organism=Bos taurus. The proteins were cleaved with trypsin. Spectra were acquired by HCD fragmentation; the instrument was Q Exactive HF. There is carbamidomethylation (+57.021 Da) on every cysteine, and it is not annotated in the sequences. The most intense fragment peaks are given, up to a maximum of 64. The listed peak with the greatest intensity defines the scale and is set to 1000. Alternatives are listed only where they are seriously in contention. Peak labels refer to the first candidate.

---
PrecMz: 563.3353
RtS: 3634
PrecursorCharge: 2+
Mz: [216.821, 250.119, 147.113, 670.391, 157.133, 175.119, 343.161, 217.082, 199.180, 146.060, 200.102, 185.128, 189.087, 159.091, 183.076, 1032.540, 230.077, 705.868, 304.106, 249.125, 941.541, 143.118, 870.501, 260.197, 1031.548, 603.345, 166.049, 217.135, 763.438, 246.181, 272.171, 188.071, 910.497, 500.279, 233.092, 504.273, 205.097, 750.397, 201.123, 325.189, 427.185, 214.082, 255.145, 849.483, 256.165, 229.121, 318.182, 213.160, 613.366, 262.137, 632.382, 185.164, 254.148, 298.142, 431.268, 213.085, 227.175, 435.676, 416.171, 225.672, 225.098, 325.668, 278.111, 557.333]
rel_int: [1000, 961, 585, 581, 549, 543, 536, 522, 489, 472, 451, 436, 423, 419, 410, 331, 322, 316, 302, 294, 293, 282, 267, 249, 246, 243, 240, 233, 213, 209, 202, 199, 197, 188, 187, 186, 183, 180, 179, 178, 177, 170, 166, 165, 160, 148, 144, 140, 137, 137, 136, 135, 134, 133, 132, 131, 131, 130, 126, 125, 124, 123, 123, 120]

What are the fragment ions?
y6 = 670.39, a2 = 157.13, y1 = 175.12, b2 = 185.13, y9 = 941.54, y8 = 870.50, y2 = 272.17, y4 = 500.28, b4-H2O = 325.19, y2-NH3 = 255.15, b3 = 256.17, y5 = 613.37

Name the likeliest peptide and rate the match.
ALASLGLEVPR
Assignment confidence: secure

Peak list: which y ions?
y1, y2, y4, y5, y6, y8 and y9.

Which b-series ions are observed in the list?
b2 and b3.

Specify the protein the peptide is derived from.
ATPase family gene 2 protein homolog B (AFG2B, A7YSY2), residues 225 to 235.

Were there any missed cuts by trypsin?
There are none.